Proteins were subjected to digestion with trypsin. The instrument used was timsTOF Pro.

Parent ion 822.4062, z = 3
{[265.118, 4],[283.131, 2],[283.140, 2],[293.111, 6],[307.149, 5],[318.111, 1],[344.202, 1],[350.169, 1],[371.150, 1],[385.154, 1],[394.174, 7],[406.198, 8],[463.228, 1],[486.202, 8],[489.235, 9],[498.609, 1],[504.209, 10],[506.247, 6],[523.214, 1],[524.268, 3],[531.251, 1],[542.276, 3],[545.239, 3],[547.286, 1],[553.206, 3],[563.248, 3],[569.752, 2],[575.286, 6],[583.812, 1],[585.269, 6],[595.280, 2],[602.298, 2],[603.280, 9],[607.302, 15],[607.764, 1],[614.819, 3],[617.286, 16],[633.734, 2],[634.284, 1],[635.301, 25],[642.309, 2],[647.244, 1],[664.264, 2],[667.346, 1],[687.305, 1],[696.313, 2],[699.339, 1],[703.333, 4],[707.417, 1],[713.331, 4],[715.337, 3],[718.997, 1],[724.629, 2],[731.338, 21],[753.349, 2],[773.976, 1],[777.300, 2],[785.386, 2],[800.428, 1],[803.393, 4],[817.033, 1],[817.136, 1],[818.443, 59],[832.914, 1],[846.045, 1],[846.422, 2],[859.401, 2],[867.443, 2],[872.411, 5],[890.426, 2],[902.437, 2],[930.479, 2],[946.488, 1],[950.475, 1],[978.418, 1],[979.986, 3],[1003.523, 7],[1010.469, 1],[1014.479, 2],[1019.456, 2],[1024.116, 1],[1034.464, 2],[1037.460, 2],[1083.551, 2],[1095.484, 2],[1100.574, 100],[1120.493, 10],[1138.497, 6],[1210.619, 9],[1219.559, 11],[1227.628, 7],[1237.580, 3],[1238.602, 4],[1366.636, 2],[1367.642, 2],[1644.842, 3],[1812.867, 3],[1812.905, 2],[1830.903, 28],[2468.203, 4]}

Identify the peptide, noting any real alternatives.
#1 YELTQPASM(ox)TVQPGQPLTISC(cam)K: near certain

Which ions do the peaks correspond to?
y2 +C(cam)K	307.15
y3 +S	394.17
y7	818.44
y8 +Q	946.49
y9 +G	1003.52
y10 +P	1100.57
y11^2 +Q	614.82
y16^2	867.44
y17 +P	1830.90
y18^2 +Q	979.99
b2 +YE	293.11
b3 +L	406.20
b5 +TQ	635.30
b7 +PA	803.39
b8 +S	890.43
b9 +M(ox)	1037.46
b10 +T	1138.50
b11 +V	1237.58
y7-H2O	800.43
y10-NH3	1083.55
y10-NH3^2	542.28
y11-H2O	1210.62
y17-H2O	1812.91
b4-H2O	489.24
b5-H2O	617.29
b6-NH3	715.34
b7-H2O	785.39
b8-H2O	872.41
b9-H2O	1019.46
b10-H2O	1120.49
b11-H2O	1219.56
a2	265.12
internal QPG	283.14
internal PASM(ox)T	504.21
internal PASM(ox)TV	603.28

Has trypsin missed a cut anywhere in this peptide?
No missed cleavages.

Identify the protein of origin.
Ig-like domain-containing protein (A0A674EJP1, Salmo trutta), residues 1 to 22.

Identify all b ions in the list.
b2, b3, b5, b7, b8, b9, b10 and b11.